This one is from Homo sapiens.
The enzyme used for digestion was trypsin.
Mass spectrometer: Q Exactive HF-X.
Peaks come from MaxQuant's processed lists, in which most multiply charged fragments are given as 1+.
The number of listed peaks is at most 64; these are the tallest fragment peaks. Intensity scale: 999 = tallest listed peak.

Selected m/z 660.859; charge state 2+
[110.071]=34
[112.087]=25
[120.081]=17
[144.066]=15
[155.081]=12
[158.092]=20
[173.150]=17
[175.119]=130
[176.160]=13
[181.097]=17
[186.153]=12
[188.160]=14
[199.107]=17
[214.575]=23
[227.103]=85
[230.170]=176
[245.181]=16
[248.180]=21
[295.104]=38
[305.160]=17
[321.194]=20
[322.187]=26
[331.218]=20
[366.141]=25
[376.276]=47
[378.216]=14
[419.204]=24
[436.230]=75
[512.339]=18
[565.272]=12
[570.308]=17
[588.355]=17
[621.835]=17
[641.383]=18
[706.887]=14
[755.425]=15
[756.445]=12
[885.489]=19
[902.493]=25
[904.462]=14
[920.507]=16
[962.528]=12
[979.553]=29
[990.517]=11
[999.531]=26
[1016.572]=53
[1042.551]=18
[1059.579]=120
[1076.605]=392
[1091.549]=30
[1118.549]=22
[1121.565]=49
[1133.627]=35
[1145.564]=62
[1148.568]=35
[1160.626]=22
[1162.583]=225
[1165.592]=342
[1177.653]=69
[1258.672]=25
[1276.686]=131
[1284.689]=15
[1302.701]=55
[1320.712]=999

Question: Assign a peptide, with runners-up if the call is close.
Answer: [Acetyl]-TTPGK[TMT6plex]ENFR - 0.99

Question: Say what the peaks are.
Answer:
mz,ion
175.12,y1 +R
322.19,y2 +F
436.23,y3 +N
565.27,y4 +E
979.55,y6 +GK[TMT6plex]
1076.61,y7 +P
1177.65,y8 +T
144.07,b1 +[Acetyl]-T
756.45,b5
885.49,b6 +E
999.53,b7 +N
158.09,y1-NH3
305.16,y2-NH3
419.20,y3-NH3
962.53,y6-NH3
1059.58,y7-NH3
1160.63,y8-NH3
227.10,b2-H2O
1320.71,precursor
512.34,int PGK[TMT6plex]
641.38,int PGK[TMT6plex]E
755.43,int PGK[TMT6plex]EN
902.49,int PGK[TMT6plex]ENF
112.09,immonium R-NH3
120.08,immonium F
230.17,cleaved tag

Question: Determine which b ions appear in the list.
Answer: b1, b5, b6 and b7.